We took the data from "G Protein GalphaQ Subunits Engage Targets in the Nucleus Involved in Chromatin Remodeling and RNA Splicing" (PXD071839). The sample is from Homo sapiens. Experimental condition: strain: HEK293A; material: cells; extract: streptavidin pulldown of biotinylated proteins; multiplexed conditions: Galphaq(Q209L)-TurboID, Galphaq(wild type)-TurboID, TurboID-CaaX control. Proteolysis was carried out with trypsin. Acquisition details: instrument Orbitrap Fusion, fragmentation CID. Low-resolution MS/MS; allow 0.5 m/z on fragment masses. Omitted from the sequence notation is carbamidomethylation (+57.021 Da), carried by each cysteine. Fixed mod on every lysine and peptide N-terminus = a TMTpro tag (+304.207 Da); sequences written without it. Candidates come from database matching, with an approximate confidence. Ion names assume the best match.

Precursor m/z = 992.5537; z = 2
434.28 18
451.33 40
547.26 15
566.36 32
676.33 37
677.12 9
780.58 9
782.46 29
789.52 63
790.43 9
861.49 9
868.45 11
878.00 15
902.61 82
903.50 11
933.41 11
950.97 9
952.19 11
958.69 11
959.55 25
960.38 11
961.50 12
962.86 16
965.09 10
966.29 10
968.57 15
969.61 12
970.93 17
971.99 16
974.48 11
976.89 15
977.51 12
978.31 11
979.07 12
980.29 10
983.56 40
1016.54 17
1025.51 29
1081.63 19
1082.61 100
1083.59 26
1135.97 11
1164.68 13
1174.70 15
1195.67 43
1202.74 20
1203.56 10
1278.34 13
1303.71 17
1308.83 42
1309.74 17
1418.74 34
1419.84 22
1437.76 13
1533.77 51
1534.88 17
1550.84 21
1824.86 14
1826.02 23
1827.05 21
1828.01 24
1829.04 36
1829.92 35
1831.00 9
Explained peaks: {"y7": 1082.61, "b5": 902.61, "b4": 789.52, "b11": 1533.77, "y8": 1195.67, "y9": 1308.83, "p-H2O++": 983.56, "y1": 451.33, "b3": 676.33, "b10": 1418.74, "y2": 566.36, "y6": 1025.51, "y4": 782.46, "y7 iso1": 1083.59, "b6": 959.55, "b10 iso1": 1419.84, "y11": 1550.84, "b8": 1202.74, "b1": 434.28, "y9 iso1": 1309.74, "b11 iso1": 1534.88, "b9": 1303.71, "b7": 1016.54, "y5": 968.57, "a8": 1174.70, "b2": 547.26, "y10": 1437.76, "y5 iso1": 969.61, "b5 iso1": 903.50, "b6 iso1": 960.38, "b8 iso1": 1203.56, "b4 iso1": 790.43}
Top hit: ELELLGGWTDDK - 0.99
Modified residues: only the fixed ones
Molecular formula: C77[13C]14H144N16[15N]4O28
Theoretical neutral mass: 1983.0810 Da
Mass error: +6.0 ppm
Share of listed intensity explained: 67%
Source protein: SH3 domain-binding protein 4 (SH3BP4, Q9P0V3)
Protein positions: 138-149
Species: Homo sapiens
Observed mass: 1983.093 Da
Stretches of unproven order: none